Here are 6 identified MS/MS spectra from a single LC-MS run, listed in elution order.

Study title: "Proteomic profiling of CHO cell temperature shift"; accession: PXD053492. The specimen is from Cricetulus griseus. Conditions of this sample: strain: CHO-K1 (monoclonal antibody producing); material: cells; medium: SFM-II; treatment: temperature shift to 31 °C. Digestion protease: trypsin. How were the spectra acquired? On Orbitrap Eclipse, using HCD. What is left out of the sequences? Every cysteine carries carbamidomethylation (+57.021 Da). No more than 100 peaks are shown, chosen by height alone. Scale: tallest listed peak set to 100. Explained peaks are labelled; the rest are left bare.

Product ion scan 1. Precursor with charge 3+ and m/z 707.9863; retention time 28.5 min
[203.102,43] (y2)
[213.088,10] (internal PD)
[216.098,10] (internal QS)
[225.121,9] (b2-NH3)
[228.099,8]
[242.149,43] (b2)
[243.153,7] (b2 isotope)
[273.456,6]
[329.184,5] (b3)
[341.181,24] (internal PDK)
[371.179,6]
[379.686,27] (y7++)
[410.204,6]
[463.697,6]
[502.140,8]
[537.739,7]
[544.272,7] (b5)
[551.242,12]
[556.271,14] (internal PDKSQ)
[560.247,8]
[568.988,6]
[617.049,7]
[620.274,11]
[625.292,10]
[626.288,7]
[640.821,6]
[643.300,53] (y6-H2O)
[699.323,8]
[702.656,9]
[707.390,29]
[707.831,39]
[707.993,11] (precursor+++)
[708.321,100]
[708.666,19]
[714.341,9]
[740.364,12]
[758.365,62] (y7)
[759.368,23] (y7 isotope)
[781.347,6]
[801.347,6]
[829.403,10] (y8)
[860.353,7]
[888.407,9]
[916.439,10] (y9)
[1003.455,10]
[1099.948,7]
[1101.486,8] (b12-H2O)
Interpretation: LQSSQGSEGSGTSSAPDKSQSP (0.90)
Chemical formula: C83H136N26O39
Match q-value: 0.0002

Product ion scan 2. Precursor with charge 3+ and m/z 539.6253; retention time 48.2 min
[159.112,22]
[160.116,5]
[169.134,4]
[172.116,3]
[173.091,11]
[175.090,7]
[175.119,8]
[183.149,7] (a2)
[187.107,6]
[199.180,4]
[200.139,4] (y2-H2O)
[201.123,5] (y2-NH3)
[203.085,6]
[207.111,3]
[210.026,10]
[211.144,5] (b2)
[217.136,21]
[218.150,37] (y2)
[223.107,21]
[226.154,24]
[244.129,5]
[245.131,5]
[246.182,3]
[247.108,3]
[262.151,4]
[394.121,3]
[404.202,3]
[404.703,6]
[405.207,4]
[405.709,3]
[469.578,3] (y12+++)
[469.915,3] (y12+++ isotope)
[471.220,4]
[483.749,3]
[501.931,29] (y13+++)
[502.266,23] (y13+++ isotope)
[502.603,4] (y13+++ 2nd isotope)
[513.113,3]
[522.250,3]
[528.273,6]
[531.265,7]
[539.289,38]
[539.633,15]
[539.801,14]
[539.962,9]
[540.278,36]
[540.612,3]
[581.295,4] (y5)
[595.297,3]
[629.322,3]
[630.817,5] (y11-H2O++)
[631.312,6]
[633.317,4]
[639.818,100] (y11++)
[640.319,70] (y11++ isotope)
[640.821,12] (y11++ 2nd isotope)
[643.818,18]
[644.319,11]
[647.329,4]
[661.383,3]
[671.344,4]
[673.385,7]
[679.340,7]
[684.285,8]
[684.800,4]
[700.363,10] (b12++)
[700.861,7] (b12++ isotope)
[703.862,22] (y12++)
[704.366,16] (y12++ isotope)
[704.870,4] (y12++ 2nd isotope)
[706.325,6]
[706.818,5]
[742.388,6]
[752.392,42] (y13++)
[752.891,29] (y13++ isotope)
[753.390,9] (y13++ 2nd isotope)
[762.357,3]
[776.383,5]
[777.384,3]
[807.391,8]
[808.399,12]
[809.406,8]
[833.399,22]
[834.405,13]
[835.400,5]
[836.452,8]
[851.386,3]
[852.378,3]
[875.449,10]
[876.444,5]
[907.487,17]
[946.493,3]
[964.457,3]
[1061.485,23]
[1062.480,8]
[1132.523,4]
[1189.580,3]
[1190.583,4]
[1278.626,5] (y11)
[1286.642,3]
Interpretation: IPKPSRDELFTDAK (0.90)
Chemical formula: C72H117N19O23
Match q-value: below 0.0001
Probably co-isolated: TAAYVNAIEK [z=2] - b2 173.091, b3 244.129, y6 673.385, y7 836.452, y8 907.487

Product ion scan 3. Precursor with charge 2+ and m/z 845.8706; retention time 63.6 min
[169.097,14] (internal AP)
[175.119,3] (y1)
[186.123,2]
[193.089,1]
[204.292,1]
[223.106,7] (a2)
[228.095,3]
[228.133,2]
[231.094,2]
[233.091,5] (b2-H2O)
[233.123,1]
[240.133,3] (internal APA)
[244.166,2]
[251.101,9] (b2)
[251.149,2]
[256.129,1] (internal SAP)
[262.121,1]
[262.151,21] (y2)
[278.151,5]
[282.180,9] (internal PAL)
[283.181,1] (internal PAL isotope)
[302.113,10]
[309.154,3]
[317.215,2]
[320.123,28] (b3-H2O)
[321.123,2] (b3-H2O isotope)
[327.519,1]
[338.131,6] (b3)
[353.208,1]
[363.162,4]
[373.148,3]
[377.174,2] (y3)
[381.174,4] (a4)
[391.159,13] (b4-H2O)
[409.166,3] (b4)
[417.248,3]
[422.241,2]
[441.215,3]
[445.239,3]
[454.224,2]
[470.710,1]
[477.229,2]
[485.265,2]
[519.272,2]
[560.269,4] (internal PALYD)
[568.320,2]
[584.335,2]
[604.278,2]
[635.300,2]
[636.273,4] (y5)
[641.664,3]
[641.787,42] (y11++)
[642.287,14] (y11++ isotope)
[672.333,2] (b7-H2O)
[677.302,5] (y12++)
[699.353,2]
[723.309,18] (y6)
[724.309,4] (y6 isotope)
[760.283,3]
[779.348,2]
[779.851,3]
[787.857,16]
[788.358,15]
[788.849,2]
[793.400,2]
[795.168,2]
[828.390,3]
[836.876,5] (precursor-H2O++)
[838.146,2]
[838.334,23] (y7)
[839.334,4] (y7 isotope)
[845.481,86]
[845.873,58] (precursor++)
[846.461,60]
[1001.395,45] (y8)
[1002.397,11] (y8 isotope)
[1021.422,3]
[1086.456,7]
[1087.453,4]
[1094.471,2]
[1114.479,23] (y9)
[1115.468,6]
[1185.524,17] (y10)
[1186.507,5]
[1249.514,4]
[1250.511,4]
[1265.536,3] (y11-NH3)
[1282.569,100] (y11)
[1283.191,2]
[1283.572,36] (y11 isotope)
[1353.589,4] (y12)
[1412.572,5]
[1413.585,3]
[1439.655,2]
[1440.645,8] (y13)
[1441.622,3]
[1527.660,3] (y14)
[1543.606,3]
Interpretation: YSSAPALYDSCVDSR (0.99)
Chemical formula: C71H107N19O27S
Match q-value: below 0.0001

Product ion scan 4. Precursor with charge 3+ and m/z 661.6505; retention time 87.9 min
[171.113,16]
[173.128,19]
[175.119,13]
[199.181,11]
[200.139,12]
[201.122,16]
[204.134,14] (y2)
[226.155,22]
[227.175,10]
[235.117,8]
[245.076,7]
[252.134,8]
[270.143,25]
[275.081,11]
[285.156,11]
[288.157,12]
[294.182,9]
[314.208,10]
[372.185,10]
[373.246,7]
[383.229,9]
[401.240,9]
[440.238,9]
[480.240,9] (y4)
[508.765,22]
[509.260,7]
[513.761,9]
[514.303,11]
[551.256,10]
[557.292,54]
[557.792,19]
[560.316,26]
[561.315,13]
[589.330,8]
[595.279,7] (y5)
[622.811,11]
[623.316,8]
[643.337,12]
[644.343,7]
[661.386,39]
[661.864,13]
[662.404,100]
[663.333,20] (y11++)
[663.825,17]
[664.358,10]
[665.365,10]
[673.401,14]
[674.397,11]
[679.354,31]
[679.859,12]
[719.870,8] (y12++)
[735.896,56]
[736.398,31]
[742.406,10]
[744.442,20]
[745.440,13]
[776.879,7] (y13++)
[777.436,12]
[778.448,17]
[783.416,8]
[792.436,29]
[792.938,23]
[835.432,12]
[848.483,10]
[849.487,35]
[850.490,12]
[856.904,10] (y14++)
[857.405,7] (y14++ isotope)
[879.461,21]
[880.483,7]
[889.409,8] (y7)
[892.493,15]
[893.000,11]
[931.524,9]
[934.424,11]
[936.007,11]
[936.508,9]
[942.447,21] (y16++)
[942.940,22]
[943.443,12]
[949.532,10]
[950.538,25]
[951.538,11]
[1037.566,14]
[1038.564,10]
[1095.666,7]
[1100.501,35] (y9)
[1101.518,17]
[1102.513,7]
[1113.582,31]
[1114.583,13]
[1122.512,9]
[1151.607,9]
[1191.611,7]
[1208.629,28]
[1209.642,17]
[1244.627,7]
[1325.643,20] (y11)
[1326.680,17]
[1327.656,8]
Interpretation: VGNCNIPKPNFFDFEGK (0.90)
Chemical formula: C90H131N23O26S
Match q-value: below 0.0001
Probably co-isolated: LSSLIILMPHHVEPLER [z=3] - y1 175.119, b2 201.122, b4 401.240, y5 643.337, y6 742.406, y7 879.461, y9 1113.582

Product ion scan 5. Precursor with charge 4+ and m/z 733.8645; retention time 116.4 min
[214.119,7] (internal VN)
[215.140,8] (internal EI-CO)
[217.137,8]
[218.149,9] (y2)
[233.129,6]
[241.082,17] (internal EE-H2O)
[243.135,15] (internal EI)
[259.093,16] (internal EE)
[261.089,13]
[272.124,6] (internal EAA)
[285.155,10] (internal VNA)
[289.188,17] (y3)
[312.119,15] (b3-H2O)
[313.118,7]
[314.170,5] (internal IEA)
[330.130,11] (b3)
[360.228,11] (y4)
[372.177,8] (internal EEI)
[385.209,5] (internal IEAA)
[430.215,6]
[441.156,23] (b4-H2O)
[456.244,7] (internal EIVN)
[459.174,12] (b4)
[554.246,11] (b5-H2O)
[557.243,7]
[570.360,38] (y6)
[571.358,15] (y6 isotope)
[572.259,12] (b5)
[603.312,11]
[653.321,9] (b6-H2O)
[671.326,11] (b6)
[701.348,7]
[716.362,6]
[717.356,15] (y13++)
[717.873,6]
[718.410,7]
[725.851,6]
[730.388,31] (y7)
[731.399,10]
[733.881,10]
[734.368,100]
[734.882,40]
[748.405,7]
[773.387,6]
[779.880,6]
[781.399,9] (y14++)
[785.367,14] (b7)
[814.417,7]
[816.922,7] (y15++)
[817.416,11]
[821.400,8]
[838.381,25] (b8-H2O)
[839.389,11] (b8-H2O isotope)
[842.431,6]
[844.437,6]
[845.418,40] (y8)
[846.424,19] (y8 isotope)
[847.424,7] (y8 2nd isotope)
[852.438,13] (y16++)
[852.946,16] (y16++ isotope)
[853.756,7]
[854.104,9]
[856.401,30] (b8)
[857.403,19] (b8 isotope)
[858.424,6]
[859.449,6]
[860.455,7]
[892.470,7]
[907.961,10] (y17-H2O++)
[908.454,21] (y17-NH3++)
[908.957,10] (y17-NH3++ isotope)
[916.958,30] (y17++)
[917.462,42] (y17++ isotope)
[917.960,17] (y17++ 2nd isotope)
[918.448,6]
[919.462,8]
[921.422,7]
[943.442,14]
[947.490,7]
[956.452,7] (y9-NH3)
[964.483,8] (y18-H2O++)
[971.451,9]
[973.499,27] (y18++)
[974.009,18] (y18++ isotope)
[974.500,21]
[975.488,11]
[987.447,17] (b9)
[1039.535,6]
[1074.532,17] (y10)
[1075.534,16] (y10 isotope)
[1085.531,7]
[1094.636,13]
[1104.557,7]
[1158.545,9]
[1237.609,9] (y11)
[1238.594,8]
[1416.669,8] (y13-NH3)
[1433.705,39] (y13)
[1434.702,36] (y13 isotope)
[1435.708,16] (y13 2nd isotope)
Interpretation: EAEEIVNAMIEAAKPVYTQDCPLAAAK (0.98)
Chemical formula: C127H206N32O43S2
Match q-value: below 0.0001

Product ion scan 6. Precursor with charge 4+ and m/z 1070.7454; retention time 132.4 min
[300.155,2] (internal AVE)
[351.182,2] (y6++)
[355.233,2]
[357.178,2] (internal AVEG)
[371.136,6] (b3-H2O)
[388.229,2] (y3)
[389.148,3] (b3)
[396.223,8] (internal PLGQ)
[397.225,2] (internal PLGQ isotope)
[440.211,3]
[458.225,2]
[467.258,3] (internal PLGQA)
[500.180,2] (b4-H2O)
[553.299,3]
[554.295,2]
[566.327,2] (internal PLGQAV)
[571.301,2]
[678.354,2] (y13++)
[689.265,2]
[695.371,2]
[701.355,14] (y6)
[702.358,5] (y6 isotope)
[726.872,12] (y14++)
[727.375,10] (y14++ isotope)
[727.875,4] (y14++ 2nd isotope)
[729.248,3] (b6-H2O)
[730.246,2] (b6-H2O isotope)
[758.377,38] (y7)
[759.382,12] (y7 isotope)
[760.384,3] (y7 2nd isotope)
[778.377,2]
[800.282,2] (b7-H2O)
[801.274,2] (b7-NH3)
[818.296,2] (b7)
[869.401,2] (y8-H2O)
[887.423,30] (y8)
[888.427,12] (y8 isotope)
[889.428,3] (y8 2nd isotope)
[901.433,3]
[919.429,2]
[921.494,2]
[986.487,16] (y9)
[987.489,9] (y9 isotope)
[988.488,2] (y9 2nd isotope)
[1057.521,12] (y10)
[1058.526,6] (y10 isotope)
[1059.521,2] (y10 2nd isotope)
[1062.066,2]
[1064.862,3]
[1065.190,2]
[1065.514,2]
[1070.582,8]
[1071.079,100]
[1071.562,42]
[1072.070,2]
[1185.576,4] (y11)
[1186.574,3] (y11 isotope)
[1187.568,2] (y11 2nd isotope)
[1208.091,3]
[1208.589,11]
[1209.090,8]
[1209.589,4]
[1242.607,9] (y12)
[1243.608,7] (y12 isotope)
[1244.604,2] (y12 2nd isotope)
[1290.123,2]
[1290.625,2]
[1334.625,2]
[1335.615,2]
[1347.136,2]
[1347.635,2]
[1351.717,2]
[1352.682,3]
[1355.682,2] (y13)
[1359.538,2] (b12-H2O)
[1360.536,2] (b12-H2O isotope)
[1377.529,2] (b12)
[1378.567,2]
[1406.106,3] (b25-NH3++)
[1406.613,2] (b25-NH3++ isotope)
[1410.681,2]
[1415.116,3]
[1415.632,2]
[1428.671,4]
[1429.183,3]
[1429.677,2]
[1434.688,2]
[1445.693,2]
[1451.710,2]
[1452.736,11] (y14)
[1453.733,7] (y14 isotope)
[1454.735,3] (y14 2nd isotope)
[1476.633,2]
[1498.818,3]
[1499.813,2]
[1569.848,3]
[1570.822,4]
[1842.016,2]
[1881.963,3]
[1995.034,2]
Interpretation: EMQENDASMQNVVFDYLHATAFQGTPLGQAVEGPSENVR (0.90)
Chemical formula: C183H279N51O64S2
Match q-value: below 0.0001